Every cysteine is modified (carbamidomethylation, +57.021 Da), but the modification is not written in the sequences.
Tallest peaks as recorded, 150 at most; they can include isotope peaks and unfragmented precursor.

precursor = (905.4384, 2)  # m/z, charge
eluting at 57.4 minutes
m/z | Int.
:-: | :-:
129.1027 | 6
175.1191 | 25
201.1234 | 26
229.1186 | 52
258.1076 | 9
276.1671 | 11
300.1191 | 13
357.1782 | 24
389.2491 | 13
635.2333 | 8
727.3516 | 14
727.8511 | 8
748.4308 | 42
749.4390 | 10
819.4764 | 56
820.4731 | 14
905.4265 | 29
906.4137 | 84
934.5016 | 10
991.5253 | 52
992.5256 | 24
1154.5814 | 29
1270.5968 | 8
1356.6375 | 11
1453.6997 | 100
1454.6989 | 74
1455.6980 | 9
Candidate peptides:
  VEQPSDYGDAPYVITR (99%)
PTMs: none | Monoisotopic mass: 1808.8581 Da | Precursor mass error: +2.3 ppm | Protein: Palmitoyl-protein thioesterase ABHD10, mitochondrial (Pden_0956, A1B0M3) | Position in protein: 151-166 | Measured neutral mass: 1808.862 Da
Fragment ions: 1453.6997 -> y13, 1454.6989 -> y13 isotope, 819.4764 -> y7, 991.5253 -> y9, 229.1186 -> b2, 748.4308 -> y6, 1154.5814 -> y10, 201.1234 -> a2, 175.1191 -> y1, 992.5256 -> y9 isotope, 357.1782 -> b3, 727.3516 -> y13^2+, 820.4731 -> y7 isotope, 300.1191 -> internal-PSD, 389.2491 -> y3, 276.1671 -> y2, 1356.6375 -> y12, 749.4390 -> y6 isotope, 934.5016 -> y8, 258.1076 -> internal-EQ, 1455.6980 -> y13 2nd isotope, 727.8511 -> y13^2+ isotope, 635.2333 -> internal-PSDYGD

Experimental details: Sample source (organism): Paracoccus denitrificans PD1222. Sample details: strain: PD1222; material: cells; time: mid-exponential phase; extract: SDS lysate, tryptic peptides (SP3). The protein sample was treated with trypsin for digestion. MS instrument: Q Exactive.